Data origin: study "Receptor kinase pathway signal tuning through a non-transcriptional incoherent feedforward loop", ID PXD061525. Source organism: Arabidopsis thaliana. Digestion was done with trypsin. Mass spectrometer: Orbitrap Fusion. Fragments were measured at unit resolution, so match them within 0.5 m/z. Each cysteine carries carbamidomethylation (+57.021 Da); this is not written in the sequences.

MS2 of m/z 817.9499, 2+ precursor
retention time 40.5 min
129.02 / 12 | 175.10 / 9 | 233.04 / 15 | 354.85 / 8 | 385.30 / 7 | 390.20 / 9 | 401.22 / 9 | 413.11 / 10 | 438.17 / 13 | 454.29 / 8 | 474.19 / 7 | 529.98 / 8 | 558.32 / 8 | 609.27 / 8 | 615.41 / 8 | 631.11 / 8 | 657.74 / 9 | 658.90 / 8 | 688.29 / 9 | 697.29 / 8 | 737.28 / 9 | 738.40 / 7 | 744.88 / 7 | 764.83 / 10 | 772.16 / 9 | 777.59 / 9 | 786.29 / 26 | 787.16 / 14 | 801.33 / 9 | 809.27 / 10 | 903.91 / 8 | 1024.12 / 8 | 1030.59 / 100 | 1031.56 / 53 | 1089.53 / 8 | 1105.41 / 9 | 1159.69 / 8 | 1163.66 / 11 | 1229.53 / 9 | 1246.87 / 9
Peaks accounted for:
175.10  y1
233.04  a2
390.20  b3
558.32  y5
744.88  y13++
809.27  precursor-H2O++
1030.59  y9
1031.56  y9 isotope
Sequence: M[+15.9949]IESKPLYVAIAQR
Estimated confidence: almost certain
Competing matches: -
Explained intensity: 41%
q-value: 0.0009
Observed mass: 1633.885 Da
Stretches of unproven order: I2-E3, S4-K5, P6-V9, A10-Q13